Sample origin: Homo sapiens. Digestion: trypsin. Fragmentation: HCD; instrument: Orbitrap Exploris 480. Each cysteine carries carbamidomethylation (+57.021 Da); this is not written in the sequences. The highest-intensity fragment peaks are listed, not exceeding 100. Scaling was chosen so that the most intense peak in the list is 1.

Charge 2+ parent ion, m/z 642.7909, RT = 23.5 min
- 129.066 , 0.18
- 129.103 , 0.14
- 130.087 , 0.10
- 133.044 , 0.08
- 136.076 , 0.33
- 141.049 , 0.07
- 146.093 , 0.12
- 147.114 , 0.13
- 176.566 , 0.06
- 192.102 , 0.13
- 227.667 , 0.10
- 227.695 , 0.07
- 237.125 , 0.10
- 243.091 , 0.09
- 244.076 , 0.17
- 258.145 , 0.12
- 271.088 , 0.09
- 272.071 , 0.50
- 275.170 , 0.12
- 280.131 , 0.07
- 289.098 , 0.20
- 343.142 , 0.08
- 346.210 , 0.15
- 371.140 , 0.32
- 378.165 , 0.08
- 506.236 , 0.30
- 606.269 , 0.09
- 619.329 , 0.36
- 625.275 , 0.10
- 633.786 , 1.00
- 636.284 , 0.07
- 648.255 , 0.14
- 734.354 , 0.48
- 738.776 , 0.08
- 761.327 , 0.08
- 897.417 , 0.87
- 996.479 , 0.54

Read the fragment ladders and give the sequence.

Precursor neutral mass is 1283.567 Da (m/z 642.7909, charge state 2+).

y ions read from the C-terminal end; the starting point is water plus a proton (19.018):
y1 147.114: +128.096 = K
y2 275.170: +128.056 = Q
y3 346.210: +71.040 = A
y4 506.236: +160.026 = C(+57.02)
y5 619.329: +113.093 = L/I
y6 734.354: +115.025 = D
y7 897.417: +163.063 = Y
y8 996.479: +99.062 = V
Between the last y ion and the whole peptide (MH+): 288.10 = a mass that would fit C(+57.02) + Q

What the steps support is [288.10 Da]VYDLCAQK; they leave the rest open. Any L could be I.

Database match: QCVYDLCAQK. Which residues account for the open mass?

- QC[Carbamidomethyl]: calculated 288.089, observed 288.10
Peptide mass: 1283.564 Da (calculated).

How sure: secure, 99%
Annotated peaks: {"y1-H2O": 129.103, "y1-NH3": 130.087, "imm. C(cam)": 133.044, "imm. Y": 136.076, "y1": 147.114, "y2-NH3": 258.145, "b2-H2O": 271.088, "b2-NH3": 272.071, "y2": 275.170, "b2": 289.098, "y3": 346.210, "b3-NH3": 371.140, "internal-VYD": 378.165, "y4": 506.236, "y5": 619.329, "p-H2O^2": 633.786, "b5-H2O": 648.255, "y6": 734.354, "b6-H2O": 761.327, "y7": 897.417, "y8": 996.479}